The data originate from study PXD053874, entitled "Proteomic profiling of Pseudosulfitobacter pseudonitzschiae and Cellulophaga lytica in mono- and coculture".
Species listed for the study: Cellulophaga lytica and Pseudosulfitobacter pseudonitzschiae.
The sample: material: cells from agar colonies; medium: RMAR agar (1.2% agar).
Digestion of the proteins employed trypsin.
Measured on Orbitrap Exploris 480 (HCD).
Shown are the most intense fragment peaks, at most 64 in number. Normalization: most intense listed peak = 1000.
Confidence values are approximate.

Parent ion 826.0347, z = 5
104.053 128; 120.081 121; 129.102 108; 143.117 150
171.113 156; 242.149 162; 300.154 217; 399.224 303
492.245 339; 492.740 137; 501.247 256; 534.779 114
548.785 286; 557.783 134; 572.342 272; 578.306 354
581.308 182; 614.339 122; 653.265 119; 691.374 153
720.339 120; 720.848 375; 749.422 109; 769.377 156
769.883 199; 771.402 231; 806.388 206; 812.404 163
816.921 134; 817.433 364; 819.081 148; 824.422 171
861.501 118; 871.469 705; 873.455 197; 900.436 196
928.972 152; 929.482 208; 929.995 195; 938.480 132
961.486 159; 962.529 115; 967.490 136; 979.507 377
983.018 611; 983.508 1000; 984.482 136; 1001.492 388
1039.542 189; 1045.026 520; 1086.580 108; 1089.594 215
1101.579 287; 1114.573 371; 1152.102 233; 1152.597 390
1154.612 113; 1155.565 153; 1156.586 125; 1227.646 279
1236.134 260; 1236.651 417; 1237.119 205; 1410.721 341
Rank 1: SLREDGIETILINSNPATIMTDPTMADHIYLKPLNTK
Chance of being right: 0.90
PTMs: none
Calculated mass: 4125.1126 Da
Matched intensity: 49%
Bonds covered: 14 of 36
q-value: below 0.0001
Annotated peaks:
104.053 128 [immonium M]; 120.081 121 [?]; 129.102 108 [y1-H2O]; 143.117 150 [GI-CO internal]
171.113 156 [GI internal]; 242.149 162 [?]; 300.154 217 [GIE internal]; 399.224 303 [?]
492.245 339 [b9-H2O^2]; 492.740 137 [b9-NH3^2]; 501.247 256 [b9^2]; 534.779 114 [?]
548.785 286 [b10-H2O^2]; 557.783 134 [b10^2]; 572.342 272 [y5]; 578.306 354 [?]
581.308 182 [y15^3]; 614.339 122 [b11^2]; 653.265 119 [?]; 691.374 153 [?]
720.339 120 [?]; 720.848 375 [?]; 749.422 109 [?]; 769.377 156 [?]
769.883 199 [?]; 771.402 231 [b7]; 806.388 206 [?]; 812.404 163 [?]
816.921 134 [?]; 817.433 364 [?]; 819.081 148 [?]; 824.422 171 [y22^3]
861.501 118 [?]; 871.469 705 [y15^2]; 873.455 197 [?]; 900.436 196 [b8]
928.972 152 [y16^2]; 929.482 208 [y25^3]; 929.995 195 [?]; 938.480 132 [?]
961.486 159 [?]; 962.529 115 [?]; 967.490 136 [?]; 979.507 377 [y17^2]
983.018 611 [?]; 983.508 1000 [?]; 984.482 136 [b9-NH3]; 1001.492 388 [b9]
1039.542 189 [?]; 1045.026 520 [y18^2]; 1086.580 108 [a10]; 1089.594 215 [?]
1101.579 287 [y19^2]; 1114.573 371 [b10]; 1152.102 233 [y20^2]; 1152.597 390 [y20^2+i]
1154.612 113 [?]; 1155.565 153 [?]; 1156.586 125 [?]; 1227.646 279 [b11]
1236.134 260 [y22^2]; 1236.651 417 [?]; 1237.119 205 [?]; 1410.721 341 [?]